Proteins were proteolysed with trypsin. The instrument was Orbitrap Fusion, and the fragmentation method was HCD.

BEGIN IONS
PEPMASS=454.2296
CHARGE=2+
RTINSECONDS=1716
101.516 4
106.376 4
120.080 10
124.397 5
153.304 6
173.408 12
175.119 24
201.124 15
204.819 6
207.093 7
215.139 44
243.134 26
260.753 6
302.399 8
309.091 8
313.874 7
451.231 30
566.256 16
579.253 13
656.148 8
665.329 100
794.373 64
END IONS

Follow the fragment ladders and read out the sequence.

The precursor's neutral mass is 906.445 Da, given m/z 454.2296 and charge 2+.

In the y series, reading runs from the C-terminus and begins at water plus a proton (19.018):
y1 175.119: +156.101 = R
y3 451.231: +276.112 = a mass that would fit E + F
y4 566.256: +115.025 = D
y5 665.329: +99.073 = V
y6 794.373: +129.044 = E
From the end of the y ladder to the whole peptide (MH+): 113.08 = L/I

That gives LEVD(276.112 Da)R; these steps do not settle the rest. L = Leu or Ile.

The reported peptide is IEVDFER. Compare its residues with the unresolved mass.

276.112 = FE (calculated 276.111)
Whole peptide: calculated 906.445 Da, measured 906.445.

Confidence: 0.99
Fragment ions: y1 = 175.119, y3 = 451.231, y4 = 566.256, y5 = 665.329, y6 = 794.373, b2 = 243.134, a2 = 215.139, Imm-F = 120.080